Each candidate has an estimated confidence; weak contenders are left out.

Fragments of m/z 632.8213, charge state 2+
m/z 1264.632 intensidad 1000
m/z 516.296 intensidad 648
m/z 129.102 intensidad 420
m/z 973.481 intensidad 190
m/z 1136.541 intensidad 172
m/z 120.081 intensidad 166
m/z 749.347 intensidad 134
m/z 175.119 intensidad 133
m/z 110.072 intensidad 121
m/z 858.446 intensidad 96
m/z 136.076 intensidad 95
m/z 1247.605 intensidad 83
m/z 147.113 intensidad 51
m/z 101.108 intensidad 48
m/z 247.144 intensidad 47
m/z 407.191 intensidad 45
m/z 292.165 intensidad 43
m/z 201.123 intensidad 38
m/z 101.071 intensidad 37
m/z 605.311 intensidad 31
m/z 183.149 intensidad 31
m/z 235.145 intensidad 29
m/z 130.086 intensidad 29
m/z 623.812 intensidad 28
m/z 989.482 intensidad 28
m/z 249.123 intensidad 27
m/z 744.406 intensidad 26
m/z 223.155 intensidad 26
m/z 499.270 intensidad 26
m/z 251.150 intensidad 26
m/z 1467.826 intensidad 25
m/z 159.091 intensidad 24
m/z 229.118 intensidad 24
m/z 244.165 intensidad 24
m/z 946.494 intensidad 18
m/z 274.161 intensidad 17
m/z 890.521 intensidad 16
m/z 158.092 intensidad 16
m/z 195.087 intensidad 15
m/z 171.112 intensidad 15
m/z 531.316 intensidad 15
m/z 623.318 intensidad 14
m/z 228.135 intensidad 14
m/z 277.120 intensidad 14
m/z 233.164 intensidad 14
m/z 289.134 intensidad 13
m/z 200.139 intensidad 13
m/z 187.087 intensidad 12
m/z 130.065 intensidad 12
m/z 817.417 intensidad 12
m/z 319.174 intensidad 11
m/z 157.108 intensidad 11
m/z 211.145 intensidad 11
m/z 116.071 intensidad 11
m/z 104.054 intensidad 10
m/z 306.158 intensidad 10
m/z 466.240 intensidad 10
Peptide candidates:
1) KYDNLDPLMR, probability 99%
Modifications: none
Molecular formula: C55H89N15O17S
Precursor mass error: -0.1 ppm
Bond coverage: 7 of 9
From protein: Formimidoyltransferase-cyclodeaminase (NEMVEDRAFT_v1g162049, A7RRV9)
Residues: 414-423
Taxon: Nematostella vectensis
Neutral mass: 1263.628 Da
Order taken from the database: L5-D6, P7-L8
Peak identities: 101.108 = a1, 104.054 = immonium M, 136.076 = immonium Y, 157.108 = y1-H2O, 158.092 = y1-NH3, 175.119 = y1, 183.149 = internal PL-CO, 200.139 = internal NL-CO, 201.123 = internal LD-CO, 211.145 = internal PL, 228.135 = internal NL, 229.118 = internal LD, 289.134 = y2-NH3, 292.165 = b2, 306.158 = y2, 407.191 = b3, 499.270 = y4-NH3, 516.296 = y4, 623.812 = parent-H2O²⁺, 744.406 = y6, 749.347 = b6, 858.446 = y7, 973.481 = y8, 1136.541 = y9, 1264.632 = parent

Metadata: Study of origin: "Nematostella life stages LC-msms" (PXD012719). In terms of species, the sample is from Nematostella vectensis. The digesting enzyme was trypsin. The mass spectrometer used for acquisition was Q Exactive. Fragments with a clear isotope pattern were recalculated as singly charged ions.